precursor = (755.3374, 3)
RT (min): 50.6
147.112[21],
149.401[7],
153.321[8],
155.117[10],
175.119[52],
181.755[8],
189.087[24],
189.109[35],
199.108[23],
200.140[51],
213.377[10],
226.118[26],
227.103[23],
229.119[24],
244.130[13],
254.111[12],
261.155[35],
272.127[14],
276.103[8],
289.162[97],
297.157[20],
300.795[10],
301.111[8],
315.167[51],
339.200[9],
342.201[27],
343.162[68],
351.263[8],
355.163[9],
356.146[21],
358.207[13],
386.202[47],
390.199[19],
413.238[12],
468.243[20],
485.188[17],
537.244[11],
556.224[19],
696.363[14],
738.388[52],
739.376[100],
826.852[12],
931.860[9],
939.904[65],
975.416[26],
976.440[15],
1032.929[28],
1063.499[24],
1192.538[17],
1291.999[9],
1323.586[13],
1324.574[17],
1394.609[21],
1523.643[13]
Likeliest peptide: AKDAPEEEAMESSVREDENK
Confidence: near certain, 99%
Other possibilities: none
Error: -0.3 ppm
Intensity explained: 41%
Organism: Rattus norvegicus
Neutral mass: 2262.990 Da
Order not fixed by the main ion series: A1-K2, P5-E6, S12-D17
Interpreted peaks: 939.90 (y16++), 200.14 (b2), 315.17 (b3), 386.20 (b4), 261.16 (y2), 1032.93 (y18++), 975.42 (y17++), 1063.50 (y9), 1394.61 (y12), 147.11 (y1), 356.15 (PEE internal), 297.16 (b3-H2O), 390.20 (y3), 556.22 (PEEEA internal), 1192.54 (y10), 485.19 (PEEE internal), 244.13 (y2-NH3), 1323.59 (y11), 358.21 (a4), 1523.64 (y13), 826.85 (y14++)

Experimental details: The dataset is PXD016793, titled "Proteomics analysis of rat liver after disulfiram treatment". Biological source: Rattus norvegicus. Recorded for this sample: strain: Sprague-Dawley; material: liver; treatment: disulfiram; dose: 100 mg/kg body weight; medium: standard diet; time: 12 weeks. Digestion of the proteins employed trypsin. Fragmentation: HCD; instrument: Q Exactive.